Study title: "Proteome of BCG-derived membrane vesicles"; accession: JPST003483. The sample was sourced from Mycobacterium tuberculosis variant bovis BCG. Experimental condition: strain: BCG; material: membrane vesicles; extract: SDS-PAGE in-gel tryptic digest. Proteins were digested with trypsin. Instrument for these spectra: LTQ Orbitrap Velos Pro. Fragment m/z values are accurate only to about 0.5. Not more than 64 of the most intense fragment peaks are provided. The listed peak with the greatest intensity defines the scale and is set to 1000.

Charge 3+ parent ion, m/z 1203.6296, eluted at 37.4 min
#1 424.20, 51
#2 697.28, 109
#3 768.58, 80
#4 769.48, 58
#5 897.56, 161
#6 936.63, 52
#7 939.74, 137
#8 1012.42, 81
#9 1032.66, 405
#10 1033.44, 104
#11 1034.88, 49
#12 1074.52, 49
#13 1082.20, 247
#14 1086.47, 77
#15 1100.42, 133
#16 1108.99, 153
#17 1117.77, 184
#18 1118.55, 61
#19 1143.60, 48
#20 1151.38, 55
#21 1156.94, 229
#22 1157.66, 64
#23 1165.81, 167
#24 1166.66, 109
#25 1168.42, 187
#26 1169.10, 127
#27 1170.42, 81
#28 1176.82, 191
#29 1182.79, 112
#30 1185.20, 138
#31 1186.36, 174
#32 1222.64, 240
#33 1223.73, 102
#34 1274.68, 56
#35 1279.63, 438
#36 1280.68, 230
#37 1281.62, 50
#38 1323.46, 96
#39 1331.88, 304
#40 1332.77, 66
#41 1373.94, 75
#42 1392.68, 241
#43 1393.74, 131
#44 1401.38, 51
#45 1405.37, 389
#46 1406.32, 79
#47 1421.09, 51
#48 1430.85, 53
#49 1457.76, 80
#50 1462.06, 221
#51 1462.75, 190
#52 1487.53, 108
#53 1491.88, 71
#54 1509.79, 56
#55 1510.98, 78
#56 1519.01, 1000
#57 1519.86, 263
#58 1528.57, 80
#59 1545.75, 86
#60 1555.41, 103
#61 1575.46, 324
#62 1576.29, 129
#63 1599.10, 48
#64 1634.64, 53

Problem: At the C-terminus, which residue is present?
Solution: Arginine, written R.

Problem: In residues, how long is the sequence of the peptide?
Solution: 35 residues long.

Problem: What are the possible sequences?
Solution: SASTLLNLM(ox)QQATAVADRTEVLGPIDEAPVSAAPR
Confidence in the match: 99%
Also possible: n/a

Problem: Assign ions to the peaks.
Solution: 697.28 [y7], 768.58 [y8], 897.56 [y9], 939.74 [y18(2+)], 1012.42 [y10], 1032.66 [y20(2+)], 1082.20 [y21(2+)], 1117.77 [y22(2+)], 1165.81 [b22(2+)], 1168.42 [y23(2+)], 1185.20 [b23-H2O(2+)], 1222.64 [y12], 1223.73 [y12 isotope], 1274.68 [b12], 1279.63 [y13], 1280.68 [y13 isotope], 1331.88 [y26(2+)], 1392.68 [y14], 1393.74 [y14 isotope], 1405.37 [y27(2+)], 1421.09 [b27(2+)], 1462.06 [y28(2+)], 1491.88 [y15], 1509.79 [y29-H2O(2+)], 1519.01 [y29(2+)], 1545.75 [b15], 1575.46 [y30(2+)]

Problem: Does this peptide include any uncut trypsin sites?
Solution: The missed-cleavage count is 1, with no cut after R18.

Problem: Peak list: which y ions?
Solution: y7, y8, y9, y10, y12, y13, y14, y15, y18, y20, y21, y22, y23, y26, y27, y28, y29 and y30.

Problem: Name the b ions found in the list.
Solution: b12, b15, b22 and b27.

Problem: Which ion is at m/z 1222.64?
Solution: The peak at m/z 1222.64 comes from y12, that is, the last 12 residues (PIDEAPVSAAPR), charge 1+.